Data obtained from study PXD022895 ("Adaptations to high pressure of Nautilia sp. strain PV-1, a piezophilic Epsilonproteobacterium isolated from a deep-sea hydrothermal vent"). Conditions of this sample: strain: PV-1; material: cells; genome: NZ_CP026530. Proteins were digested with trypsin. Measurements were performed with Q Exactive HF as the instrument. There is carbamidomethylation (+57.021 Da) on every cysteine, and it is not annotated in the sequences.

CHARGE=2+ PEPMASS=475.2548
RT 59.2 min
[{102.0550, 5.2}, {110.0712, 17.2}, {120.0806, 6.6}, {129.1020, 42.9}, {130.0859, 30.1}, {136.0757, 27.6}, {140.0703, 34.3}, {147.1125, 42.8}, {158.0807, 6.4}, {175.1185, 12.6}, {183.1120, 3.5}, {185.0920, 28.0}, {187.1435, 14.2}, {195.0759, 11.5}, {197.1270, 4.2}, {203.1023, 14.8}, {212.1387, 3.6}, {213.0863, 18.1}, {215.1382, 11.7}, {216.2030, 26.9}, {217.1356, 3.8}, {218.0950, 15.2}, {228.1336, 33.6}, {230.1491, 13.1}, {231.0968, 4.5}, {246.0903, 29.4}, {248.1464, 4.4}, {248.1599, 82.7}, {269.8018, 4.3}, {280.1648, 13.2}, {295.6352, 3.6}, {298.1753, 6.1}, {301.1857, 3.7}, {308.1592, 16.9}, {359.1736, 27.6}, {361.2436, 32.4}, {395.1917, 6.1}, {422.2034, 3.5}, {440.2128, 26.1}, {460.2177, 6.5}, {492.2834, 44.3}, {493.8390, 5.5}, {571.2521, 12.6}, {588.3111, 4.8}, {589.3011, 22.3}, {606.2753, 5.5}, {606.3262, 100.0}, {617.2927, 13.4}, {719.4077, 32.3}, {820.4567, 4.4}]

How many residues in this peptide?
Peptide length = 8 residues.

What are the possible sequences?
ETINMITK
Certainty: almost certain, 99%
Runners-up: none

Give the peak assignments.
102.0550 [a1], 129.1020 [y1-H2O], 130.0859 [y1-NH3], 147.1125 [y1], 187.1435 [internal TI-CO], 197.1270 [internal TI-H2O], 203.1023 [a2], 213.0863 [b2-H2O], 215.1382 [internal TI], 218.0950 [internal NM-CO], 228.1336 [internal IN], 230.1491 [y2-H2O], 231.0968 [b2], 246.0903 [internal NM], 248.1599 [y2], 359.1736 [internal INM], 361.2436 [y3], 440.2128 [b4-H2O], 460.2177 [internal TINM], 492.2834 [y4], 571.2521 [b5-H2O], 588.3111 [y5-H2O], 589.3011 [y5-NH3], 606.3262 [y5], 719.4077 [y6], 820.4567 [y7]

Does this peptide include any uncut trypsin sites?
Count: 0.

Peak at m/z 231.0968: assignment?
The m/z 231.0968 peak is b2, meaning the first 2 residues (ET), charge 1+.